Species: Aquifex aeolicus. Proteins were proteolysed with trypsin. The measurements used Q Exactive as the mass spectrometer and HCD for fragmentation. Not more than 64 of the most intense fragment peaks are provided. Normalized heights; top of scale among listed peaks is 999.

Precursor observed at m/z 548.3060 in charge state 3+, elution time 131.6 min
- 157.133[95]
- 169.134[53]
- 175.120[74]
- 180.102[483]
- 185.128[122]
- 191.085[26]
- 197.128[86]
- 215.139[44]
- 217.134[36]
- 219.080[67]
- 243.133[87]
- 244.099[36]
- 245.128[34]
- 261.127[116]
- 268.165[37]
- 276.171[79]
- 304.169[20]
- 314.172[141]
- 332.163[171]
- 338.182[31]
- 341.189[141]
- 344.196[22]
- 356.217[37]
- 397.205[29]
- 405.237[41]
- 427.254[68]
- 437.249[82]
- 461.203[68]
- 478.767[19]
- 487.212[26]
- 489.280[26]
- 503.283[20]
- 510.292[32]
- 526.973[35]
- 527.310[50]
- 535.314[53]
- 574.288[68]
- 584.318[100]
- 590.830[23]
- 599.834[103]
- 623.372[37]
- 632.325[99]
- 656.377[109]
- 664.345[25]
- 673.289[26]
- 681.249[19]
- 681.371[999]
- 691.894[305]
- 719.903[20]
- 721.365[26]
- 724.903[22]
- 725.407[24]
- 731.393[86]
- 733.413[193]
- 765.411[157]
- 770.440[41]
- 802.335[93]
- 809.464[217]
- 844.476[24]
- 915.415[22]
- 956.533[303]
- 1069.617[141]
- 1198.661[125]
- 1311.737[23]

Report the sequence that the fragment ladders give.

The precursor ion at m/z 548.3060 carries charge 3+, so its neutral mass is 1641.896 Da.

For the y series, read from the C-terminus and start from water plus a proton (19.018):
y1 175.120: +156.102 = R
y2 338.182: +163.062 = Y
y3 437.249: +99.067 = V
y4 584.318: +147.069 = F
y5 681.371: +97.053 = P
y6 809.464: +128.093 = K
y7 956.533: +147.069 = F
y8 1069.617: +113.084 = L/I
y9 1198.661: +129.044 = E
y10 1311.737: +113.076 = L/I
Last y -> MH+ (whole peptide): 331.17 = a gap, not read here

b ions, from the N-terminus, starting at a proton (1.007):
b2 261.127: +260.120 = possibly L/I + M(+15.99), or P + Y (order not shown)
b3 332.163: +71.036 = A
b5 574.288: +242.125 = possibly E + L/I, or K + N (order not shown)

From these steps alone: (260.120 Da)ALELFKPFVYR. Each L may be isoleucine.

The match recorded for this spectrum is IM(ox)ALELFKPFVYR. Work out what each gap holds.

The gap of 260.120 is IM(ox), calculated 260.119.
Its calculated mass is 1641.895 Da, and the precursor gives 1641.896.

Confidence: 0.99
Interpreted peaks:
mz,ion
175.120,y1 +R
338.182,y2 +Y
437.249,y3 +V
584.318,y4 +F
681.371,y5 +P
341.189,y5^2+
809.464,y6 +K
405.237,y6^2+
956.533,y7 +F
478.767,y7^2+
1069.617,y8 +L
535.314,y8^2+
1198.661,y9 +E
599.834,y9^2+
1311.737,y10 +L
656.377,y10^2+
691.894,y11^2+ +A
765.411,y12^2+ +M(ox)
261.127,b2 +IM(ox)
332.163,b3 +A
574.288,b5 +LE
664.345,y5-17
590.830,y9-18^2+
733.413,y12-64^2+
197.128,b2-64
268.165,b3-64
510.292,b5-64
623.372,b6-64
770.440,b7-64
304.169,a3
526.973,prec-64^3+
157.133,internal AL-28
185.128,internal AL
191.085,internal M(ox)A-28
215.139,internal LE-28
217.134,internal PF-28
219.080,internal M(ox)A
243.133,internal LE
245.128,internal PF
276.171,internal FK
314.172,internal ALE
344.196,internal PFV
356.217,internal LEL
427.254,internal ALEL
461.203,internal M(ox)ALE
527.310,prec-64^3+ isotope
Probable second peptide in the scan: MAHFWEIVEENIK (3+), giving b4 487.212, y4 503.283, y5 632.325, b5 673.289, y6 731.393, b6 802.335, y7 844.476, b7 915.415